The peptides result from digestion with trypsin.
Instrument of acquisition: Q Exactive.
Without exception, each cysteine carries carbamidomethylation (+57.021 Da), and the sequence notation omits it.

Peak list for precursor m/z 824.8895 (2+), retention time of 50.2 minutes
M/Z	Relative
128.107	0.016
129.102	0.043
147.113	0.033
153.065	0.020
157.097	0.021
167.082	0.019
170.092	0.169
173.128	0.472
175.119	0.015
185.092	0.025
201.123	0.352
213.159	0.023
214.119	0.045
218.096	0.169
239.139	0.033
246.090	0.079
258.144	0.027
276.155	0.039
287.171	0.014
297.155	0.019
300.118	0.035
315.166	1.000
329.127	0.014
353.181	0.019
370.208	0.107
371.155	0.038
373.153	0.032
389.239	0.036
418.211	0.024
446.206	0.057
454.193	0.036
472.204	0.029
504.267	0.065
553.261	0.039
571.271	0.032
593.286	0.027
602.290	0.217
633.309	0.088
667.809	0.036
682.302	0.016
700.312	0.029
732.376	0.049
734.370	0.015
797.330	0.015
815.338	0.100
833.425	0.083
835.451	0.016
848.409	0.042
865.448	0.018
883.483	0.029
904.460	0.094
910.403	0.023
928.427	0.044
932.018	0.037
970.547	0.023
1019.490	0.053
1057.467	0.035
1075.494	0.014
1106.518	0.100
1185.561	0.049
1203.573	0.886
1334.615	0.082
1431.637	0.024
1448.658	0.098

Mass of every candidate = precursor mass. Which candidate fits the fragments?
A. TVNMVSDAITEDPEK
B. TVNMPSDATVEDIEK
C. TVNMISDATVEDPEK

Option B, TVNMPSDATVEDIEK. A count of matched b and y ions gives 10 for A, 18 for B and 10 for C.

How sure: secure
Ions assigned: 129.102 [y1-H2O], 147.113 [y1], 157.097 [int. PS-CO], 167.082 [int. PS-H2O], 173.128 [a2], 185.092 [int. PS], 201.123 [b2], 214.119 [int. VN], 218.096 [int. NM-CO], 246.090 [int. NM], 258.144 [y2-H2O], 276.155 [y2], 287.171 [a3], 297.155 [b3-H2O], 300.118 [int. PSD], 315.166 [b3], 371.155 [int. PSDA], 389.239 [y3], 418.211 [a4], 446.206 [b4], 472.204 [int. PSDAT], 504.267 [y4], 571.271 [int. PSDATV], 593.286 [y11-H2O++], 602.290 [y11++], 633.309 [y5], 667.809 [y12++], 732.376 [y6], 833.425 [y7], 904.460 [y8], 1019.490 [y9], 1106.518 [y10], 1185.561 [y11-H2O], 1203.573 [y11], 1334.615 [y12], 1431.637 [y13-NH3], 1448.658 [y13]